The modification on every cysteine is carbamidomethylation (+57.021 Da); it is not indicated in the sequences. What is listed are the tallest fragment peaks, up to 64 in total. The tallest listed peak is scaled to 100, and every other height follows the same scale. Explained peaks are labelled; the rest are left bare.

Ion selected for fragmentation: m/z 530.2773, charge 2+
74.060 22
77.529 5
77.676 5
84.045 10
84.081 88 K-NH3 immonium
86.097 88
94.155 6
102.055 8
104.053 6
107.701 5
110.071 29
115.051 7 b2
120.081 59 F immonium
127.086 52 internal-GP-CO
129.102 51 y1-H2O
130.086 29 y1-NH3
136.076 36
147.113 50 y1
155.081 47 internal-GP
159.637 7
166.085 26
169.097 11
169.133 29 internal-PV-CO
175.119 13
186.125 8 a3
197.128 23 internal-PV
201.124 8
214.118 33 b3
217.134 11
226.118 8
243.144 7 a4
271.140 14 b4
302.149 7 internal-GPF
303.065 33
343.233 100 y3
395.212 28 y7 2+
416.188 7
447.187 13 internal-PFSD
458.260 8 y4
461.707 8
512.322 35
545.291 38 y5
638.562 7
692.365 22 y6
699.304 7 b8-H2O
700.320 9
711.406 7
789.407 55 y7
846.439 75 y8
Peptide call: GGVGPFSDPVK, probability 99%
Modified residues: none; Calculated mass: 1058.5397 Da; Mass error: +0.4 ppm; Share of listed intensity explained: 67%; Bonds covered: 8 of 10; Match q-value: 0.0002; Protein match: Tyrosine-protein kinase Mer (MERTK, Q12866); Taxon: Homo sapiens; Neutral mass: 1058.540 Da; Stretches of unproven order: P9-V10

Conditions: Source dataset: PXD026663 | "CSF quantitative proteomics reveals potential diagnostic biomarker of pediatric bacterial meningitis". Organism: Homo sapiens. Sample details: material: cerebrospinal fluid. Digest: trypsin. Instrument = Q Exactive. Charge deconvolution was applied to those fragments whose charge was readable.